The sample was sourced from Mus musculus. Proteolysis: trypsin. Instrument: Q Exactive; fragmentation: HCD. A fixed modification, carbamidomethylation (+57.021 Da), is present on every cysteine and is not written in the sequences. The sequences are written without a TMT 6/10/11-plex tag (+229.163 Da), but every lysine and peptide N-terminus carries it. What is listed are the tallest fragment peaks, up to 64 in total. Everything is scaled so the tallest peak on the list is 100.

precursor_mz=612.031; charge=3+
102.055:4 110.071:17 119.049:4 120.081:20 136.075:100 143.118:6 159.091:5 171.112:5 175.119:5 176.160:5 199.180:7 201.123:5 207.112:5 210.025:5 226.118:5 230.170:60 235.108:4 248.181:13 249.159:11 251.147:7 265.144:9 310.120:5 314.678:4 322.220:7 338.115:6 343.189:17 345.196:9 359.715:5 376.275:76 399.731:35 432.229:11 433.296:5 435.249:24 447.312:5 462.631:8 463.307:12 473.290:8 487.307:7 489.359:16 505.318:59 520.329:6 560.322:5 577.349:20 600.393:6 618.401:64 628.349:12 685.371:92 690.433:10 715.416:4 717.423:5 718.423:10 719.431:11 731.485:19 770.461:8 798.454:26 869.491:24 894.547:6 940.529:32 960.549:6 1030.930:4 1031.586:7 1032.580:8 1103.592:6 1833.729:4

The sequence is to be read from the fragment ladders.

Precursor m/z 612.031 at 3+ works out to 1833.071 Da neutral mass.

For the y series, read from the C-terminus and start from water plus a proton (19.018):
y1 376.275: +357.257 = K(+229.16)
y2 505.318: +129.043 = E
y3 618.401: +113.083 = L/I
y4 731.485: +113.084 = L/I
y5 894.547: +163.062 = Y
Mass difference, last y ion to MH+: 939.53 = a stretch of undetermined residues

With a proton (1.007) as the starting point, the b ladder from the N-terminus reads:
b1 345.196: +344.189 = D with the terminal +229.16
b2 432.229: +87.033 = S
b4 628.349: +196.120 = a gap consistent with P + V
b5 685.371: +57.022 = G
b6 798.454: +113.083 = L/I
b7 869.491: +71.037 = A
b8 940.529: +71.038 = A
b9 1103.592: +163.063 = Y

Result: DS[gap 196.120]GLAAYLLEK, incomplete where a mass is shown. Any L could be I.

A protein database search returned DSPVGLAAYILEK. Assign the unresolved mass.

196.120 = PV (calculated 196.121)
Whole peptide: calculated 1833.065 Da, measured 1833.071.

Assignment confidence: near certain, 99%
Matched peaks:
* 102.055 = imm(E)
* 136.075 = imm(Y)
* 143.118 = int(GL-CO)
* 171.112 = int(GL)
* 207.112 = int(AY-CO)
* 230.170 = tag ion
* 235.108 = int(AY)
* 345.196 = b1
* 376.275 = y1
* 432.229 = b2
* 487.307 = y2-H2O
* 505.318 = y2
* 600.393 = y3-H2O
* 618.401 = y3
* 628.349 = b4
* 685.371 = b5
* 731.485 = y4
* 770.461 = a6
* 798.454 = b6
* 869.491 = b7
* 894.547 = y5
* 940.529 = b8
* 1103.592 = b9